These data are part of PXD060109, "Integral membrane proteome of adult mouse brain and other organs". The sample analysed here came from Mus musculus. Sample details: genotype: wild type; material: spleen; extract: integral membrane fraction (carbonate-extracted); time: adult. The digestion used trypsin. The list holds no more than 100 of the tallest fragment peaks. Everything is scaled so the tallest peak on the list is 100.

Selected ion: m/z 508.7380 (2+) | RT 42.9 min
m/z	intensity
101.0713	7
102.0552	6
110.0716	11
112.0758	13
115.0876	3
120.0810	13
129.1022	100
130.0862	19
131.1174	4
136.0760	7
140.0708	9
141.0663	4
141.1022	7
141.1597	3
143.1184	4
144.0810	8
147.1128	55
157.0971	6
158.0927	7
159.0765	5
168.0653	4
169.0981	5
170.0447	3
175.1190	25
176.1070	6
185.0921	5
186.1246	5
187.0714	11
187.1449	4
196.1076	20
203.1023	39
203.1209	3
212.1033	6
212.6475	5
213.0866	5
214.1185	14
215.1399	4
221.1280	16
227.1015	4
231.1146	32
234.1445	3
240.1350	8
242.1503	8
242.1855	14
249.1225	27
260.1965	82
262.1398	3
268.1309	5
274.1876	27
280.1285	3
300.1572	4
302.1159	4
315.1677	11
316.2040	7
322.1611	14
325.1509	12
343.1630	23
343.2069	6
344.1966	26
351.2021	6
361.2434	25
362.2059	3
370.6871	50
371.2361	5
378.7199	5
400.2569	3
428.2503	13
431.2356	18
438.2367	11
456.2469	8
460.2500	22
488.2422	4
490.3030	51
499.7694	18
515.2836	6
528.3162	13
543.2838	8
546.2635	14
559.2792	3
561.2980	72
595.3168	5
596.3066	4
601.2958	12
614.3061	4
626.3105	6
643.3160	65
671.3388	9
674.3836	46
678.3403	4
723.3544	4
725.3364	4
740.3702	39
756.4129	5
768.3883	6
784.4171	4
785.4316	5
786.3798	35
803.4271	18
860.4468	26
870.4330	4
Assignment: TEGQYSGFK, probable, 90%
PTMs: none
Chemical formula: C45H65N11O16
Calculated monoisotopic mass: 1015.4611 Da
Mass error: +0.4 ppm
Share of listed intensity explained: 22%
Bond coverage: 5 of 8
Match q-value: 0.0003
Protein match: P2X purinoceptor 7 (P2rx7, Q9Z1M0)
Protein positions: 584-592
Neutral mass: 1015.461 Da
Order not fixed by the main ion series: T1-E2, G3-Q4, G7-F8
Marked peaks:
147.1128: y1
351.2021: y3
438.2367: y4
601.2958: y5
786.3798: y7
129.1022: y1-18
130.0862: y1-17
213.0866: b2-18
203.1023: a2
101.0713: imm Q
102.0552: imm E
120.0810: imm F
136.0760: imm Y